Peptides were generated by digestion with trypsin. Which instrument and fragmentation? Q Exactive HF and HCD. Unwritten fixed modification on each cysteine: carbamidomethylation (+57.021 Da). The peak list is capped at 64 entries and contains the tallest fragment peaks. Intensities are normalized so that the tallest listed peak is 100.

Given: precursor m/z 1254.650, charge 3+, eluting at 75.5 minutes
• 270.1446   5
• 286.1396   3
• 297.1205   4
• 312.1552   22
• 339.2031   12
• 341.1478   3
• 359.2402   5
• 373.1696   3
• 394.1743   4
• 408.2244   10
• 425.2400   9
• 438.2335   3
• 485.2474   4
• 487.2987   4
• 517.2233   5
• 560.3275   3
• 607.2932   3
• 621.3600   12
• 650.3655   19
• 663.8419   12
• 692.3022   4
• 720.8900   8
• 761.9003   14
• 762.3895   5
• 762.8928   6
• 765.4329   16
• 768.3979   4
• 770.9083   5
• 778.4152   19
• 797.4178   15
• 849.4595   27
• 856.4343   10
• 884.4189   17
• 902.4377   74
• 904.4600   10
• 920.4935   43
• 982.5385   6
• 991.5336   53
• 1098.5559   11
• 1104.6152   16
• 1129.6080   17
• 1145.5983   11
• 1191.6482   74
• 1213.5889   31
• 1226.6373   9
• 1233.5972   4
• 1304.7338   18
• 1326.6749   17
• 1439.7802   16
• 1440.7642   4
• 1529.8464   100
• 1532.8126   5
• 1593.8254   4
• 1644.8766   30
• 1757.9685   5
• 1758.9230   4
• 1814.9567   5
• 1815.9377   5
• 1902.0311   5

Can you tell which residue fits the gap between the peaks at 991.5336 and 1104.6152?
For a gap of 113.0816, the match is leucine or isoleucine (L/I), with residue mass 113.0841.

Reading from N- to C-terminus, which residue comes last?
Arginine, written R.

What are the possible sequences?
[Gln->pyro-Glu]-QANPAM[Oxidation]KGPIPVDLLTASGSGLDPQISLAAAQYQLAR (very likely)

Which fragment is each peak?
m/z 286.1396: internal GLD
m/z 297.1205: b3
m/z 312.1552: internal PVD
m/z 339.2031: internal PQI
m/z 341.1478: internal DPQ
m/z 359.2402: y3
m/z 373.1696: internal SGLD
m/z 394.1743: b4
m/z 425.2400: y7^2
m/z 487.2987: y4
m/z 650.3655: y5
m/z 765.4329: y14^2
m/z 778.4152: y6
m/z 849.4595: y7
m/z 920.4935: y8
m/z 991.5336: y9
m/z 1104.6152: y10
m/z 1191.6482: y11
m/z 1304.7338: y12
m/z 1529.8464: y14
m/z 1644.8766: y15
m/z 1757.9685: y16
m/z 1758.9230: b35^2
m/z 1814.9567: y17
m/z 1902.0311: y18

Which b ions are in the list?
b3, b4 and b35.

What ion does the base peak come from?
Peak m/z 1529.8464 -> y14: the last 14 residues (PQISLAAAQYQLAR), charge 1+.